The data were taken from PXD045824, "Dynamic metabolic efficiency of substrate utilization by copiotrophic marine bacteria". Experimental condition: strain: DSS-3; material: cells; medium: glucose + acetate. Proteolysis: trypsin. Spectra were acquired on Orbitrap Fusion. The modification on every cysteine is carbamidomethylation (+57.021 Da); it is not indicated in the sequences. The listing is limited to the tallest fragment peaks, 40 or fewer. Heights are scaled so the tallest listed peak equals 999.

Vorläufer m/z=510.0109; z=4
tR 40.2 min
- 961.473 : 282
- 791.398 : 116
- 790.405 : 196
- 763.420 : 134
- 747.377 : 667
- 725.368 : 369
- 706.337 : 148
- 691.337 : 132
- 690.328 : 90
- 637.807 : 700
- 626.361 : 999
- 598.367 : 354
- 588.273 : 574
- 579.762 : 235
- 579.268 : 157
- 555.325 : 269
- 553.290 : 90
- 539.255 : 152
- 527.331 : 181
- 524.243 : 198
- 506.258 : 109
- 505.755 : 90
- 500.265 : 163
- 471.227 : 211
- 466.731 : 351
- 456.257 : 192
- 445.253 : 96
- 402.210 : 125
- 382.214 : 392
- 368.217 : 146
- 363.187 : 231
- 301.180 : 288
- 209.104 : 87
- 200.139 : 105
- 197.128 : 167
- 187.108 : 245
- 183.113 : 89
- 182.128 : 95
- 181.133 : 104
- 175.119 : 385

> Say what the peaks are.
175.119 [y1] | 445.253 [y4] | 301.180 [y5 2+] | 402.210 [y7 2+] | 466.731 [y8 2+] | 524.243 [y9 2+] | 588.273 [y10 2+] | 637.807 [y11 2+] | 706.337 [y12 2+] | 471.227 [y12 3+] | 456.257 [b4] | 555.325 [b5] | 626.361 [b6] | 763.420 [b7] | 382.214 [b7 2+] | 553.290 [b10 2+] | 579.268 [y10-H2O 2+] | 579.762 [y10-NH3 2+] | 527.331 [a5] | 598.367 [a6] | 505.755 [parent-NH3 4+] | 209.104 [internal-AH]

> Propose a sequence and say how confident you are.
RIEGVAHVQDESDRNGVR
Confidence in the match: 0.99